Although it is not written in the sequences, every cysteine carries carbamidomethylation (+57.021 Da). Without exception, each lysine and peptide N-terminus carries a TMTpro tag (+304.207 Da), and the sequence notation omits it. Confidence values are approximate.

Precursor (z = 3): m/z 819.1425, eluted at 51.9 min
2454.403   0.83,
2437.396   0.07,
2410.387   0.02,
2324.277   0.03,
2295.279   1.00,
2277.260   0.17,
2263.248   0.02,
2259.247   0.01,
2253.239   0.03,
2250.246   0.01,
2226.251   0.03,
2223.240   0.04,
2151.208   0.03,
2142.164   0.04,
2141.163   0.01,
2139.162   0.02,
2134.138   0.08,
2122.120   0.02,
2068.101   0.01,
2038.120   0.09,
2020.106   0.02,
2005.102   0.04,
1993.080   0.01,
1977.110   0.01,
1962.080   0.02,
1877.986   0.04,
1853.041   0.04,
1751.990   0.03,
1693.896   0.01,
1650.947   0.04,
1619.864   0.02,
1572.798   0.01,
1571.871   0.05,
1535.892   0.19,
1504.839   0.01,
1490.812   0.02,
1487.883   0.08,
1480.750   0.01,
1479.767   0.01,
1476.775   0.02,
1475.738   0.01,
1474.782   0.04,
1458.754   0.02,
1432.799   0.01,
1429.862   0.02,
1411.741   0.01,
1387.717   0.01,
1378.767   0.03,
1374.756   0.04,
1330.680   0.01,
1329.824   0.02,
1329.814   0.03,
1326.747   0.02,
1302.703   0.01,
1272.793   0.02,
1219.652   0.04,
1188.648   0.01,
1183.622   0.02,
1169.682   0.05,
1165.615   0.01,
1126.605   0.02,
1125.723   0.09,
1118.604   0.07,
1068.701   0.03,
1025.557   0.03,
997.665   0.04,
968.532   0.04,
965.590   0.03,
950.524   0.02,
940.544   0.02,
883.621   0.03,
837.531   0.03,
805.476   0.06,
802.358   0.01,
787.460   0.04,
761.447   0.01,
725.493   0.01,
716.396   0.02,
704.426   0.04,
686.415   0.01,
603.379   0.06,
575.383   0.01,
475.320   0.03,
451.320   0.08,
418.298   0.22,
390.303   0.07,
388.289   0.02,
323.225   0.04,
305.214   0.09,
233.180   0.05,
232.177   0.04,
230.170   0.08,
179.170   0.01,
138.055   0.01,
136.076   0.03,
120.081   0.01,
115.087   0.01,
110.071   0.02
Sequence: IGQTTYGTGFGANKK [almost certain]
Elemental formula: C92[13C]21H182N22[15N]6O31; Explained intensity: 29%; Protein: Interferon-induced, double-stranded RNA-activated protein kinase (Eif2ak2, Q63184); Protein positions: 132-146; Measured neutral mass: 2454.406 Da; Order not fixed by the main ion series: none
Explained peaks:
- 120.081: imm. F
- 136.076: imm. Y
- 305.214: whole tag
- 390.303: a1
- 418.298: b1
- 451.320: y1
- 475.320: b2
- 575.383: a3
- 603.379: b3
- 686.415: b4-18
- 704.426: b4
- 787.460: b5-18
- 805.476: b5
- 883.621: y2
- 940.544: a6
- 950.524: b6-18
- 968.532: b6
- 997.665: y3
- 1025.557: b7
- 1068.701: y4
- 1125.723: y5
- 1126.605: b8
- 1165.615: b9-18
- 1183.622: b9
- 1272.793: y6
- 1329.814: y7
- 1387.717: b11
- 1458.754: b12
- 1487.883: y9
- 1572.798: b13
- 1650.947: y10
- 1751.990: y11
- 1853.041: y12
- 1977.110: a14
- 2005.102: b14
- 2020.106: y14-18
- 2038.120: y14

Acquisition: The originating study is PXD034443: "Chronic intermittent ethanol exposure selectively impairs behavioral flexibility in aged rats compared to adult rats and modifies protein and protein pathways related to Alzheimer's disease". Organism(s): Rattus norvegicus. The sample: material: hippocampus; time: aged (70 weeks old at start); tmt mix: ethanol gavage and water gavage rats; fraction: 20. Protein digestion was performed with trypsin. Source instrument: Q Exactive HF.